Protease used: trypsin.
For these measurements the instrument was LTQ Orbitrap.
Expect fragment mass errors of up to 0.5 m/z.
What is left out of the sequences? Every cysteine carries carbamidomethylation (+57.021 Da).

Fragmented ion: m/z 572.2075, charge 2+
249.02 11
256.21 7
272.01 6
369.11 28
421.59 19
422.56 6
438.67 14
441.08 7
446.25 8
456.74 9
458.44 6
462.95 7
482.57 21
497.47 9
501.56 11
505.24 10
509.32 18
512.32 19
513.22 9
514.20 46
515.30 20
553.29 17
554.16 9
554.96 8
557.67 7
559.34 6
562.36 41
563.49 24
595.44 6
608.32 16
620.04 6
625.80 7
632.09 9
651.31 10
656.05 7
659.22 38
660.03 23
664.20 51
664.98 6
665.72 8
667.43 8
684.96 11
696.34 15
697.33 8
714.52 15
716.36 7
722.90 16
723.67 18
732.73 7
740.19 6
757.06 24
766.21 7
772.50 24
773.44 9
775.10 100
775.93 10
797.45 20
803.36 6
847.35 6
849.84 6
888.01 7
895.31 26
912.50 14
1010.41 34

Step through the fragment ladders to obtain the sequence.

The precursor m/z of 572.2075 at charge 2+ translates to a neutral mass of 1142.400 Da.

y series from the C-terminal end, starting value H2O + H+ (19.018):
y2 249.02: +230.00 = a gap consistent with D + D, or E + T, or M + V
y 608.32: +359.30 = a stretch that the mass alone does not identify
y 775.10: +166.78 = a stretch that the mass alone does not identify
From the last y ion to the intact peptide (MH+): 368.31 = a stretch that the mass alone does not identify

b-ion series, N-terminus onward, starting at 1.007 (a proton):
b 256.21: +255.20 = a gap consistent with R + V
b 369.11: +112.90 = L/I
b 651.31: +282.20 = a stretch that the mass alone does not identify
b 766.21: +114.90 = D
b 895.31: +129.10 = E
b 1010.41: +115.10 = D
Interval from the last b ion to the full peptide (MH+ less H2O): 114.99 = D

Between the cleavages of b 651.31 and y 608.32, by the precursor mass: 115.22 = D

These singly charged ions give only part of the sequence: (255.20 Da)L(166.78 Da)DDEDD. Each L may be isoleucine.

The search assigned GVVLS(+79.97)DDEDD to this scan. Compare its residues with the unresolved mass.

GVV weighs 255.158, for the gap of 255.20.
S(+79.97) weighs 166.998, for the gap of 166.78.
Calculated mass 1142.402 Da; observed 1142.400 Da.

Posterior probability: 99%
Assigned peaks: 249.02 (y2) | 608.32 (y5) | 775.10 (y6) | 256.21 (b3) | 369.11 (b4) | 651.31 (b6) | 766.21 (b7) | 895.31 (b8) | 1010.41 (b9) | 757.06 (y6-H2O) | 553.29 (b6-H3PO4) | 797.45 (b8-H3PO4) | 912.50 (b9-H3PO4) | 775.93 (y6 iso1)